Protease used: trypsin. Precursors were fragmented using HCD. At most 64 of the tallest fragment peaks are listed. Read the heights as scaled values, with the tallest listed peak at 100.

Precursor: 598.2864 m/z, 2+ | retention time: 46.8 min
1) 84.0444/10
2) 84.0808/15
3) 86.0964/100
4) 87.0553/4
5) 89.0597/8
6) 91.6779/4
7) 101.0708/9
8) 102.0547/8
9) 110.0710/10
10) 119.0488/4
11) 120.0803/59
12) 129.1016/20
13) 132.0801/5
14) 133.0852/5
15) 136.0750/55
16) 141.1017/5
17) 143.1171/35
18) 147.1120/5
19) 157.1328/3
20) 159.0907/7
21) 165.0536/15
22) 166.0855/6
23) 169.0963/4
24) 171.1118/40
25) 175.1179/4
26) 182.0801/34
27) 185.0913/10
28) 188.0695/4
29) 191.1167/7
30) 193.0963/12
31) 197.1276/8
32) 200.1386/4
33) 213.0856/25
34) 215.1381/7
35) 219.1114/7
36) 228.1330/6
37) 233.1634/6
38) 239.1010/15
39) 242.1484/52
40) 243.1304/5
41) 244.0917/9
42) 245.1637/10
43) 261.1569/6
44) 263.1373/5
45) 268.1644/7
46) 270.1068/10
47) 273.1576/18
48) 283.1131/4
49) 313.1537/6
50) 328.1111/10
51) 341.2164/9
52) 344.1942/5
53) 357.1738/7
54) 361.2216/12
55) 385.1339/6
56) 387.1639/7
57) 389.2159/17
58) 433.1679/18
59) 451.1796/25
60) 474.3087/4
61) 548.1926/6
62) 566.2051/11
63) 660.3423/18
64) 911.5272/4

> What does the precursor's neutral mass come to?
M = (m/z − 1.00728) × 2 = 1194.558 Da.

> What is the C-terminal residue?
Y = tyrosine.

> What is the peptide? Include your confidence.
GLAFIQDPDGY - 0.99

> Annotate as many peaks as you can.
* 84.0444 = imm Q-NH3
* 86.0964 = imm L/I
* 101.0708 = imm Q
* 120.0803 = imm F
* 136.0750 = imm Y
* 143.1171 = a2
* 171.1118 = b2
* 182.0801 = y1
* 185.0913 = internal DP-CO
* 191.1167 = internal AF-CO
* 213.0856 = internal DP
* 219.1114 = internal AF
* 233.1634 = internal FI-CO
* 239.1010 = y2
* 242.1484 = b3
* 244.0917 = internal QD
* 261.1569 = internal FI
* 270.1068 = internal PDG
* 328.1111 = internal DPD
* 357.1738 = internal IQD
* 361.2216 = a4
* 385.1339 = internal DPDG
* 389.2159 = b4
* 433.1679 = y4-H2O
* 451.1796 = y4
* 548.1926 = y5-H2O
* 566.2051 = y5

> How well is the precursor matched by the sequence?
The calculated m/z is 598.2851, so the error is +2.1 ppm.

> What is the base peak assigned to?
Peak m/z 86.0964 -> imm L/I: the immonium ion of leucine or isoleucine.